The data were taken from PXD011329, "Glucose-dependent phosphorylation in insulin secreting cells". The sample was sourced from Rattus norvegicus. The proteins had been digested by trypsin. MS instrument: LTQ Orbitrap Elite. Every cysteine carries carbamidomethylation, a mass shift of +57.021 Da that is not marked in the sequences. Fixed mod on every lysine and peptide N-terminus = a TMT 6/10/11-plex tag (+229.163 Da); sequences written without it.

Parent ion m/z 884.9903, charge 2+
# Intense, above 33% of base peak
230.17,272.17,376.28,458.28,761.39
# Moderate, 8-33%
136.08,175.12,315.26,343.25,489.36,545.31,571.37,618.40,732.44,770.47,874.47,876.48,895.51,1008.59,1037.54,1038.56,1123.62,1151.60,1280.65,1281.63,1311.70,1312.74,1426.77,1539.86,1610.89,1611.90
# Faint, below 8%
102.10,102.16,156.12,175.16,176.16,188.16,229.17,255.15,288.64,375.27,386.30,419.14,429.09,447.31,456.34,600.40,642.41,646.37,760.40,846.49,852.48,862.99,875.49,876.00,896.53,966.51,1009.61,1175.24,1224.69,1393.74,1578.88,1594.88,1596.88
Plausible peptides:
1. LDSTDIYNELK (confidence 99%)
Elemental formula: C73[13C]8H131N15[15N]2O26
Calculated mass: 1767.9660 Da
Mass error: +0.0 ppm
Intensity explained: 58%
Cleavages seen: 10 of 10
Order not fixed by the main ion series: none
Marked peaks:
- 376.28: y1 +K
- 489.36: y2 +L
- 618.40: y3 +E
- 732.44: y4 +N
- 895.51: y5 +Y
- 1008.59: y6 +I
- 1123.62: y7 +D
- 1311.70: y9 +ST
- 343.25: b1 +L
- 458.28: b2 +D
- 545.31: b3 +S
- 761.39: b5 +TD
- 874.47: b6 +I
- 1037.54: b7 +Y
- 600.40: y3-H2O
- 315.26: a1
- 876.48: precursor-NH3++
- 419.14: DSTD internal
- 136.08: Imm-Y
- 230.17: whole tag